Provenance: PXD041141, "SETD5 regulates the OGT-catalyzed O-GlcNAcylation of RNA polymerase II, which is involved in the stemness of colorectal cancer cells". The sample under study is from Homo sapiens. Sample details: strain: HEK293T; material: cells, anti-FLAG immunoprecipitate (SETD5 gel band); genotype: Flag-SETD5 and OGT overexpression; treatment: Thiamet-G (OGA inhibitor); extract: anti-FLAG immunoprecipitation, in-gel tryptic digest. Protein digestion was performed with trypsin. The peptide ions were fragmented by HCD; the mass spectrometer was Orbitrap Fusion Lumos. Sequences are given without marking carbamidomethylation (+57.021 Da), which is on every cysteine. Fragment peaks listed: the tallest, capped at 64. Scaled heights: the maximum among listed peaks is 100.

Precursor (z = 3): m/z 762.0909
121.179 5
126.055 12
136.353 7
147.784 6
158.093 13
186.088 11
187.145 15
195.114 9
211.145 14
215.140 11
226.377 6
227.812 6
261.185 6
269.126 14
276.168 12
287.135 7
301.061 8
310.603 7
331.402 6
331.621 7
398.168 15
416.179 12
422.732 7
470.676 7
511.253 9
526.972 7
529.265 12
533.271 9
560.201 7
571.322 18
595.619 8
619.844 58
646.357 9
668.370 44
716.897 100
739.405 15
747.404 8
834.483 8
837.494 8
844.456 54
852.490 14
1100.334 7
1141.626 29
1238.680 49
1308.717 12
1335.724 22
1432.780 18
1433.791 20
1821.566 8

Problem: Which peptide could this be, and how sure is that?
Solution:
- NATELPLLPPPPSLPTIGAETR [99%]

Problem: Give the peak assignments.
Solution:
- y2, 276.168
- y5, 533.271
- y6, 646.357
- y7, 747.404
- y8, 844.456
- y8^2+, 422.732
- y11, 1141.626
- y11^2+, 571.322
- y12, 1238.680
- y12^2+, 619.844
- y13, 1335.724
- y13^2+, 668.370
- y14, 1432.780
- y14^2+, 716.897
- b2, 186.088
- b3, 287.135
- b4, 416.179
- b5, 529.265
- b7, 739.405
- b8, 852.490
- b3-H2O, 269.126
- b4-H2O, 398.168
- b5-H2O, 511.253
- b8-H2O, 834.483
- a2, 158.093
- TI-CO internal, 187.145
- PP internal, 195.114
- LP internal, 211.145
- TI internal, 215.140
- y14 iso1, 1433.791